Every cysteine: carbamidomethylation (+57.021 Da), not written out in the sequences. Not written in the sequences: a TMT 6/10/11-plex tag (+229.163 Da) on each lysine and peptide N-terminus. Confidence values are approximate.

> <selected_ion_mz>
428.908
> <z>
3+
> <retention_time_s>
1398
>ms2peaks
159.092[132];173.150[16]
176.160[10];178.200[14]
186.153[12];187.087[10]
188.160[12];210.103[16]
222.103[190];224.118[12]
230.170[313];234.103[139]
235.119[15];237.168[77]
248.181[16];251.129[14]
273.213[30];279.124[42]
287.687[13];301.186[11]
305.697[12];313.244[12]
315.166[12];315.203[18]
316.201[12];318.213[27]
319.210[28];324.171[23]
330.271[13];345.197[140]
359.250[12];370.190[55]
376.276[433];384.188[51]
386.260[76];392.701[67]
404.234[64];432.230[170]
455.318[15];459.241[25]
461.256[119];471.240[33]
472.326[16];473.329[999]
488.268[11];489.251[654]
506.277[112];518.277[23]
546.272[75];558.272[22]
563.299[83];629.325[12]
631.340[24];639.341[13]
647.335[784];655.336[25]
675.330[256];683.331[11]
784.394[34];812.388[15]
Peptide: DSGWHPK - 99%
Mods: only the fixed ones | Elemental formula: C53[13C]8H91N13[15N]2O15 | Calculated monoisotopic mass: 1283.7028 Da | Explained intensity: 75% | Backbone bonds with an ion: 6 of 6 | Source protein: 3-oxoacyl-[acyl-carrier-protein] synthase, mitochondrial (Oxsm, Q9D404) | Position in protein: 132-138 | Organism: Mus musculus | Order not fixed by the main ion series: none
Peak identities:
m/z 376.276: y1
m/z 473.329: y2
m/z 237.168: y2^2+
m/z 305.697: y3^2+
m/z 345.197: b1
m/z 432.230: b2
m/z 489.251: b3
m/z 675.330: b4
m/z 812.388: b5
m/z 359.250: y1-NH3
m/z 455.318: y2-H2O
m/z 471.240: b3-H2O
m/z 404.234: a2
m/z 461.256: a3
m/z 647.335: a4
m/z 784.394: a5
m/z 235.119: int(HP)
m/z 159.092: immonium W
m/z 230.170: tag ion

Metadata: Sample origin: Mus musculus. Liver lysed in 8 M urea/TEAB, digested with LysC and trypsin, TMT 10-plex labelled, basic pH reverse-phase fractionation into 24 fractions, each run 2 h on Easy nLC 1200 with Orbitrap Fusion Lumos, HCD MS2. The sample: run type: fraction series; material: liver; genotype: Hlcs floxed; time: 24 h fasted; tmt mix: eGFP-injected control and iCre-injected Hlcs liver knockout; fraction: 2. Digested with trypsin. The instrument in this experiment was Orbitrap Fusion Lumos; ions were fragmented by HCD.